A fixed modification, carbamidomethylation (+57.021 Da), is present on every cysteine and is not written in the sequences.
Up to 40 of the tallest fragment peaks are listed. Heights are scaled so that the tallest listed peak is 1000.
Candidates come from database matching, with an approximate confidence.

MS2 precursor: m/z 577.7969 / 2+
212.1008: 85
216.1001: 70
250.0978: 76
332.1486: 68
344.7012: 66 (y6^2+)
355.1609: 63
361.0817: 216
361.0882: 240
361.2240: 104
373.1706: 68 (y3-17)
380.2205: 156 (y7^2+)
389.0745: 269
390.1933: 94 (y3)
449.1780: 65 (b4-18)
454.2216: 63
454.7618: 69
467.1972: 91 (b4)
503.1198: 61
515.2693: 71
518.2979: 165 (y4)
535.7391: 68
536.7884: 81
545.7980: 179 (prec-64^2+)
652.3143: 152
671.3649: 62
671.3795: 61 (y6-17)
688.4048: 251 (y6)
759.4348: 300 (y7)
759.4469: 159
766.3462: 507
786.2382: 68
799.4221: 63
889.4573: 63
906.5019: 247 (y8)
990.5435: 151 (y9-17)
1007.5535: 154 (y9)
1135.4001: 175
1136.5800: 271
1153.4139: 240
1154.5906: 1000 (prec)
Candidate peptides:
#1 M[+15.9949]TFAGIKNEK (confidence 99%)
Molecular formula: C50H83N13O16S | Precursor mass error: -0.8 ppm | Matched intensity: 48% | Bonds covered: 6 of 9 | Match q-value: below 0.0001 | Organism: Caulobacter vibrioides

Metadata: The sample comes from Caulobacter vibrioides NA1000. Sample conditions: strain: NA1000; material: whole cells. Digestion was done with trypsin. Instrument of acquisition: timsTOF Pro.